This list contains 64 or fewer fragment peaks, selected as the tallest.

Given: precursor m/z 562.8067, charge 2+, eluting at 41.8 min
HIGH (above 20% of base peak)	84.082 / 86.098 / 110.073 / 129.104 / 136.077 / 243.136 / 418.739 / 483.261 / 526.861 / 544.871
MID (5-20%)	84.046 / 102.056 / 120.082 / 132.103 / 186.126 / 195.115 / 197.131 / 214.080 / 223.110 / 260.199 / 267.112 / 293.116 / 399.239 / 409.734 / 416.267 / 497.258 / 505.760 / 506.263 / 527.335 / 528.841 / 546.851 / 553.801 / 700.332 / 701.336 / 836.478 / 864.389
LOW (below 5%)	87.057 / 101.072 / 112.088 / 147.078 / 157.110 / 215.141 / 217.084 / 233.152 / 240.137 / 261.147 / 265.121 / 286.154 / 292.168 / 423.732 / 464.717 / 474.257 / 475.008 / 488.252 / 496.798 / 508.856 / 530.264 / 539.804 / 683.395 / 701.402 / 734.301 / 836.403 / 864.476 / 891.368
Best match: RELKSSYEL (prob. 99%)
Modified residues: none; Molecular formula: C49H81N13O17; Cleavages seen: 6 of 8; Precursor neutral mass: 1123.599 Da
Matched peaks: 84.05 imm E-H2O | 84.08 imm K-NH3 | 86.10 imm L/I | 102.06 imm E | 112.09 imm R-NH3 | 132.10 y1 | 136.08 imm Y | 243.14 y2-H2O | 261.15 y2 | 286.15 b2 | 399.24 b3 | 423.73 b7-H2O^2 | 488.25 b8-H2O^2 | 497.26 b8^2 | 527.34 b4 | 553.80 parent-H2O^2 | 683.40 b6-H2O | 701.40 b6

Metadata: The origin of the sample is Homo sapiens. Sample conditions: strain: HAP1; material: cultured cells; extract: HLA class I immunopeptides (W6/32 immunoprecipitation). Protease: none. Spectra were acquired by HCD fragmentation; the instrument was Q Exactive HF.